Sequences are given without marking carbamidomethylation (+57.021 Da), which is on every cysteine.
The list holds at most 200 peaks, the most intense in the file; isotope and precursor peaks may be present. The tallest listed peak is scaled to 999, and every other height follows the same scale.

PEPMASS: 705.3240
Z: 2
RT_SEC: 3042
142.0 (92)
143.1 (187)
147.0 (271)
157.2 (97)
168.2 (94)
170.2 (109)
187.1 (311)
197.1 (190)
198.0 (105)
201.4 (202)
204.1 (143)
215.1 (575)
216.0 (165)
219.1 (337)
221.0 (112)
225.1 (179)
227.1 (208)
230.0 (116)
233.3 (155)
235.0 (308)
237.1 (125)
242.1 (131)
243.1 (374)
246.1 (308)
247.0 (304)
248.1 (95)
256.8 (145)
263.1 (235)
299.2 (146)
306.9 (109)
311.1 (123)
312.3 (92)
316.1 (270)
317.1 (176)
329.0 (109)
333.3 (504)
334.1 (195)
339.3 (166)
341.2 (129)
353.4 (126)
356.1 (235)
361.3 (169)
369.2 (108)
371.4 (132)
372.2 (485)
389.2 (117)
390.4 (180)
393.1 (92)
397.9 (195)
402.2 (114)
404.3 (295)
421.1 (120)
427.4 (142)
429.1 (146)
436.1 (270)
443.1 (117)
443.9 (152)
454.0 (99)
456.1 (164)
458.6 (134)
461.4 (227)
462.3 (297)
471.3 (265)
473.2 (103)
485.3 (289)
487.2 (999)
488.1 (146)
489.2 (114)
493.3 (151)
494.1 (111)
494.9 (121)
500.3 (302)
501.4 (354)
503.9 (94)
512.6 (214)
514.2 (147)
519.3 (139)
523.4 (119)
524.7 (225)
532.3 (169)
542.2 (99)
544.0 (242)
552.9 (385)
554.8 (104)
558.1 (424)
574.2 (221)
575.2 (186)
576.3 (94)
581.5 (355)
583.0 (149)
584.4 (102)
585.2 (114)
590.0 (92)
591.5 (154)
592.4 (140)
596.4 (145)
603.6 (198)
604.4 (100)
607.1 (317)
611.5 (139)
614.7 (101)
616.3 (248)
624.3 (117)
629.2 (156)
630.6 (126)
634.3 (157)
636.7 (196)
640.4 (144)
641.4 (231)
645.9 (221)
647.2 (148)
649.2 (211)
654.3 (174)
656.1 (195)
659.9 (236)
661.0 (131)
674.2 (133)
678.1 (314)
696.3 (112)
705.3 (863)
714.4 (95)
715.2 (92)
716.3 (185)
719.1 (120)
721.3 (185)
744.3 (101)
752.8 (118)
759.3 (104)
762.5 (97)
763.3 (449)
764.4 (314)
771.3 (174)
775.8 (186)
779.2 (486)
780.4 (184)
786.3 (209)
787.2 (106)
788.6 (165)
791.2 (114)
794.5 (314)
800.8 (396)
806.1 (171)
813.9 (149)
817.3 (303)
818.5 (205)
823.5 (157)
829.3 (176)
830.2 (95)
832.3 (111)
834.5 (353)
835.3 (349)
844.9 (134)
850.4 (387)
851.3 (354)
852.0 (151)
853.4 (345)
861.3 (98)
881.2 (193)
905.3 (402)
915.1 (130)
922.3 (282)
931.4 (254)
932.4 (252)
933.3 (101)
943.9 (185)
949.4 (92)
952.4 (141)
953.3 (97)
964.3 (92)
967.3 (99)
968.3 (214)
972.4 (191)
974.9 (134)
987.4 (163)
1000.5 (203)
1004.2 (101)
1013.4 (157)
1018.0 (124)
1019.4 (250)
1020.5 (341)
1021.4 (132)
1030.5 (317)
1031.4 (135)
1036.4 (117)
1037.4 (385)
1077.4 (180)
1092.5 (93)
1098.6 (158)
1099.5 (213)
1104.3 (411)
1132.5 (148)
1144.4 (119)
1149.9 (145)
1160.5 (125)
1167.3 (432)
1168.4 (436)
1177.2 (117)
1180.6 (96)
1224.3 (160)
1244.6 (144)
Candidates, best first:
- EIM[+15.9949]DAANGMGASVK (0.99)
Mass error: +0.6 ppm | Intensity explained: 19% | Protein match: Small ribosomal subunit protein uS7 (rpsG, D6GR11) | Residues: 123-136 | Neutral mass: 1408.633 Da | Stretches of unproven order: E1-I2, G8-M9
Ion assignments:
| m/z | ion |
|---|---|
| 487.2 | b4-H2O+ |
| 215.1 | a2+ |
| 333.3 | y3+ |
| 372.2 | b3-H2O+ |
| 763.3 | y8+ |
| 1167.3 | y12+ |
| 558.1 | b5-H2O+ |
| 905.3 | y10+ |
| 243.1 | b2+ |
| 834.5 | y9+ |
| 1020.5 | y11+ |
| 246.1 | y2+ |
| 404.3 | y4+ |
| 147.0 | y1+ |
| 649.2 | y7+ |
| 1077.4 | b11+ |
| 225.1 | b2-H2O+ |
| 629.2 | b6-H2O+ |
| 647.2 | b6+ |
| 488.1 | b4-H2O+ isotope |
| 1021.4 | y11+ isotope |
| 696.3 | parent-H2O++ |
| 949.4 | b9+ |

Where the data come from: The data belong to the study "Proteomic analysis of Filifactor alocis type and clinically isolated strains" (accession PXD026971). Taxonomy: Filifactor alocis. Sample details: material: cells; medium: fastidious anaerobe agar; time: 3 days; extract: tryptic digest (PreOmics iST). The digestion used trypsin. The mass spectrometer used was Orbitrap Fusion, with HCD as the fragmentation method. Fragment m/z values are accurate only to about 0.5.